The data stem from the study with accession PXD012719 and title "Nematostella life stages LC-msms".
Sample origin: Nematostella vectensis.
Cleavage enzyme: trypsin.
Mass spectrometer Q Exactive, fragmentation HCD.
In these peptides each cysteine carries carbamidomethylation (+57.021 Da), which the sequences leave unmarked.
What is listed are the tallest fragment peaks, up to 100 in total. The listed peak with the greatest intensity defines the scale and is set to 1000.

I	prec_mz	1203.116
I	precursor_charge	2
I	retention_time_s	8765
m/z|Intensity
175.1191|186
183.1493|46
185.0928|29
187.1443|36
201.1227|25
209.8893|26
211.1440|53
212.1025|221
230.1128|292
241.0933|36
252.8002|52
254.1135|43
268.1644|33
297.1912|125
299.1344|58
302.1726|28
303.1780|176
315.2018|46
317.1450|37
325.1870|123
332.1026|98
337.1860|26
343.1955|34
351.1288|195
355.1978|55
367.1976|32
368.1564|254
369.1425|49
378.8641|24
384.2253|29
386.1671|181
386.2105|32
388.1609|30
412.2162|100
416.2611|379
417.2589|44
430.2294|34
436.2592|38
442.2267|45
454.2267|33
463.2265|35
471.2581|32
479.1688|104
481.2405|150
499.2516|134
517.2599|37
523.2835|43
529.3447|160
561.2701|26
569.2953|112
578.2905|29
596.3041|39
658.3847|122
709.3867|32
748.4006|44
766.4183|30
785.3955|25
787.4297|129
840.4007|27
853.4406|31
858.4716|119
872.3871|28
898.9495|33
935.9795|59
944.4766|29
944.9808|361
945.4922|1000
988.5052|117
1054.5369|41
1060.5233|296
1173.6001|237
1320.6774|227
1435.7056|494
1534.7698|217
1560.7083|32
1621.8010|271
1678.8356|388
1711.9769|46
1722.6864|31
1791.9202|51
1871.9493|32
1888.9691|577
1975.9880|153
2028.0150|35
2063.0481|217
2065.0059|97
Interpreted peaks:
* 175.1191 = y1
* 303.1780 = y2
* 416.2611 = y3
* 529.3447 = y4
* 658.3847 = y5
* 787.4297 = y6
* 858.4716 = y7
* 945.4922 = y8
* 1060.5233 = y9
* 1173.6001 = y10
* 1320.6774 = y11
* 1435.7056 = y12
* 1534.7698 = y13
* 1621.8010 = y14
* 1678.8356 = y15
* 1791.9202 = y16
* 1888.9691 = y17
* 944.9808 = y17++
* 1975.9880 = y18
* 988.5052 = y18++
* 2063.0481 = y19
* 230.1128 = b3
* 343.1955 = b4
* 430.2294 = b5
* 517.2599 = b6
* 1871.9493 = y17-NH3
* 935.9795 = y17-H2O++
* 212.1025 = b3-H2O
* 325.1870 = b4-H2O
* 412.2162 = b5-H2O
* 499.2516 = b6-H2O
* 596.3041 = b7-H2O
* 709.3867 = b8-H2O
* 766.4183 = b9-H2O
* 853.4406 = b10-H2O
* 315.2018 = a4
* 183.1493 = internal PL-CO
* 185.0928 = internal SP
* 201.1227 = internal IS
* 211.1440 = internal PL
* 268.1644 = internal PLG
* 302.1726 = internal TIS
* 355.1978 = internal SPLG
* 569.2953 = internal PLGSVD
Hits:
* GATISSPLGSVDFLDSAEEILQR | 99%
Mods: none
Molecular formula: C104H169N27O38
Monoisotopic mass: 2404.2122 Da
Intensity explained: 76%
Backbone bonds with an ion: 20 of 22
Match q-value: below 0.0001
Protein's organism: Nematostella vectensis
Measured neutral mass: 2404.217 Da
Order not shown by the fragments: G1-T3